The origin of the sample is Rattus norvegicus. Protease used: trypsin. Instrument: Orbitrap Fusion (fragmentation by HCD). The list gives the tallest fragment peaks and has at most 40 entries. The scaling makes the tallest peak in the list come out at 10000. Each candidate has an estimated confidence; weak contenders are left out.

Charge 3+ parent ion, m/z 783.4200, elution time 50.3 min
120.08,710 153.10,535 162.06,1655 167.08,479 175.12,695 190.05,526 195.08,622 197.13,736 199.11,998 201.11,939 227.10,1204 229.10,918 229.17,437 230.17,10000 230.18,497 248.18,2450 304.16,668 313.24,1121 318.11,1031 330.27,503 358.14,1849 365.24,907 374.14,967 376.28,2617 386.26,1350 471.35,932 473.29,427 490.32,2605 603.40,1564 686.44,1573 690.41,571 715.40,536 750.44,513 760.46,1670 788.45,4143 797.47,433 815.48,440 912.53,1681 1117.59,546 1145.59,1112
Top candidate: (+42.01)-M(+15.99)QLK(+229.16)PMEINPEM(+15.99)LNK(+229.16)
Estimated probability: 0.99
Modifications: acetylation on the N-terminus, oxidation on M1, a TMT 6/10/11-plex tag on K4, oxidation on M12 and a TMT 6/10/11-plex tag on K15
Molecular formula: C96[13C]8H176N22[15N]2O30S3
Precursor mass error: +1.1 ppm
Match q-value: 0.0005
Protein match: Ubiquitin carboxyl-terminal hydrolase isozyme L1 (Uchl1, Q00981)
Precursor neutral mass: 2347.238 Da
Assigned peaks: 162.06 -> a1; 190.05 -> b1; 230.17 -> tag ion; 318.11 -> b2; 358.14 -> internal-PME; 374.14 -> internal-PEM(+15.99); 376.28 -> y1; 473.29 -> y2-NH3; 490.32 -> y2; 603.40 -> y3; 686.44 -> y4-CH4SO; 715.40 -> internal-K(+229.16)PME; 750.44 -> y4; 760.46 -> a4; 788.45 -> b4; 815.48 -> y5-CH4SO; 912.53 -> y6-CH4SO; 1117.59 -> a7; 1145.59 -> b7